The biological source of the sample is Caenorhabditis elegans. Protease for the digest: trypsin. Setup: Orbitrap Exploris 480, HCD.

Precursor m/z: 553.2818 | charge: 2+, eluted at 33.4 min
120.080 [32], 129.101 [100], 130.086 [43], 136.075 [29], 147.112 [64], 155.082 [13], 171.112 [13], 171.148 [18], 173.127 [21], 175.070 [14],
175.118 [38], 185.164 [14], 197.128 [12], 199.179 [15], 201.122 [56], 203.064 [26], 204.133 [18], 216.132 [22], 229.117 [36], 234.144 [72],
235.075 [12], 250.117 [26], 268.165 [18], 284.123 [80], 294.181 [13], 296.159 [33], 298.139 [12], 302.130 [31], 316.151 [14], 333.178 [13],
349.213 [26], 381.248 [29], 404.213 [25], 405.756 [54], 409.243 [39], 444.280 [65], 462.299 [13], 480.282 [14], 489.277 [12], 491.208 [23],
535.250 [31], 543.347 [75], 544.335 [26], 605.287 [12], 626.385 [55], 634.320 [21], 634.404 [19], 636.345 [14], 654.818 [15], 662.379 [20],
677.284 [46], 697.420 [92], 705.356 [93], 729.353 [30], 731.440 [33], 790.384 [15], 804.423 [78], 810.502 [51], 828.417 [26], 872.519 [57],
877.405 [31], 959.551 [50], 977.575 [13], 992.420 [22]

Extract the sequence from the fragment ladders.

The precursor sits at m/z 553.2818 with charge 2+, so the neutral mass is 1104.549 Da.

y series, reading in from the C-terminus, initial value water plus a proton (19.018):
y1 147.112: +128.094 = K
y2 204.133: +57.021 = G
y3 333.178: +129.045 = E
y4 404.213: +71.035 = A
y5 535.250: +131.037 = M
y6 634.320: +99.070 = V
y7 705.356: +71.036 = A
y8 804.423: +99.067 = V
Intact peptide (MH+) less the final y ion: 301.13 = residues not identified by this step

We read the b series from the N-terminus, starting from a proton (1.007):
b2 203.064: +202.057 = possibly D + S (order not shown)
b3 302.130: +99.066 = V

Sequence with mass gaps: {202.057}VVAVMAEGK.

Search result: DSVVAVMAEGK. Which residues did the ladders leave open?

202.057: DS, 202.059 by calculation
The peptide's calculated mass is 1104.549 Da.

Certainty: 99%
Peak labels: y_1-18 129.10, y_1-17 130.09, y_1 147.11, a_2 175.07, b_2 203.06, y_2 204.13, b_3-18 284.12, b_3 302.13, y_3-17 316.15, y_3 333.18, y_4 404.21, y_5 535.25, y_6 634.32, y_7 705.36, y_8 804.42